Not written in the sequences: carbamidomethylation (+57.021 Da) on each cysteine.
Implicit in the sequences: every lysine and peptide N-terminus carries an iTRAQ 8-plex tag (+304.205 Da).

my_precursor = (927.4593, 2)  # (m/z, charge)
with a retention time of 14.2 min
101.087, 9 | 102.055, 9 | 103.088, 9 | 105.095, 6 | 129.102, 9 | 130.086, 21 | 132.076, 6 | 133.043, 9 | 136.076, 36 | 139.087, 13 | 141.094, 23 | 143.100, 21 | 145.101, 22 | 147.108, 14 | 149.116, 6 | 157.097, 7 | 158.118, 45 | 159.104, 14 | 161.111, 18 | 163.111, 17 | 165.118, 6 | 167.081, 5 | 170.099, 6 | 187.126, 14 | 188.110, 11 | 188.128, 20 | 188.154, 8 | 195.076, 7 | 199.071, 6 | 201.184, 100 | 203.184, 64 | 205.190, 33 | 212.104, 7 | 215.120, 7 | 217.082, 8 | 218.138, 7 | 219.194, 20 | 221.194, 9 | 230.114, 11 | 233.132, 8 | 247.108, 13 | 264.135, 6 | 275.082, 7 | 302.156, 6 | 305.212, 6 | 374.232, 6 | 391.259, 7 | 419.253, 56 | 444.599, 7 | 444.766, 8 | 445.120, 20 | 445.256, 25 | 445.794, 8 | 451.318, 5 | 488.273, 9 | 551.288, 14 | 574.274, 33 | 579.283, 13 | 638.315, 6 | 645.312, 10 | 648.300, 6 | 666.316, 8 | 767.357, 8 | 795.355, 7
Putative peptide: NCSETQYESK (prob. 99%)
Theoretical neutral mass: 1852.9087 Da
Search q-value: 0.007
Observed mass: 1852.904 Da
Order taken from the database: T5-S9
What each peak is: 451.318 y1, 638.315 y8 2+, 419.253 b1, 579.283 b2, 666.316 b3, 795.355 b4, 648.300 b3-H2O, 391.259 a1, 551.288 a2, 767.357 a4, 102.055 immonium E, 133.043 immonium C(cam), 136.076 immonium Y, 305.212 intact tag

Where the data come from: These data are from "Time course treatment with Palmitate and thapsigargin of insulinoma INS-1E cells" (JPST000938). Taxonomy: Rattus rattus. Peptides were produced with trypsin as the protease. These are HCD spectra acquired on LTQ Orbitrap Velos.